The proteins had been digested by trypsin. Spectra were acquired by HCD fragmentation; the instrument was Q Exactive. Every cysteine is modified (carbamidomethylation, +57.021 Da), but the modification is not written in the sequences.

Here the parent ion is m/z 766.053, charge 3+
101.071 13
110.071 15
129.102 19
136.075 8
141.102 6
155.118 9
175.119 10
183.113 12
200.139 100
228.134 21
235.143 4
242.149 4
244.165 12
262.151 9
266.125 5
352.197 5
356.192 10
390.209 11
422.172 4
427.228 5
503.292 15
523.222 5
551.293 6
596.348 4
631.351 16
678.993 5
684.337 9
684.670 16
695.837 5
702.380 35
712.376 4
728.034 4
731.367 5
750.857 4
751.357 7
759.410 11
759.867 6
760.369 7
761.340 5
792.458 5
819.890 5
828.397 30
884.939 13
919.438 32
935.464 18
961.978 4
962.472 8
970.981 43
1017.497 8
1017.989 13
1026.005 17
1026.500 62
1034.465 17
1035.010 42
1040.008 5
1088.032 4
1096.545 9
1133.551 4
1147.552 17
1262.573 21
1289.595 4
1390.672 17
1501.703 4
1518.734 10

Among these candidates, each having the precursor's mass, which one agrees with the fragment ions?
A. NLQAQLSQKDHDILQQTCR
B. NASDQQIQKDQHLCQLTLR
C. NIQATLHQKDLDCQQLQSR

The answer is C, NIQATLHQKDLDCQQLQSR. Matched b and y ions: 7 for A, 1 for B and 22 for C.

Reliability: 99%
Peak labels: 101.071 imm. Q; 110.071 imm. H; 175.119 y1; 200.139 a2; 228.134 b2; 242.149 internal IQ; 262.151 y2; 266.125 internal HQ; 352.197 internal TLH; 356.192 b3; 390.209 y3; 427.228 b4; 503.292 y4; 631.351 y5; 695.837 y11^2; 728.034 y18^3; 750.857 y12-H2O^2; 751.357 y12-NH3^2; 759.410 y6; 759.867 y12^2; 760.369 prec-NH3^3; 819.890 y13-NH3^2; 828.397 y13^2; 884.939 y14^2; 919.438 y7; 935.464 y15^2; 961.978 y16-H2O^2; 962.472 y16-NH3^2; 970.981 y16^2; 1026.005 y17-H2O^2; 1026.500 y17-NH3^2; 1034.465 y8; 1035.010 y17^2; 1147.552 y9; 1262.573 y10; 1390.672 y11; 1501.703 y12-NH3; 1518.734 y12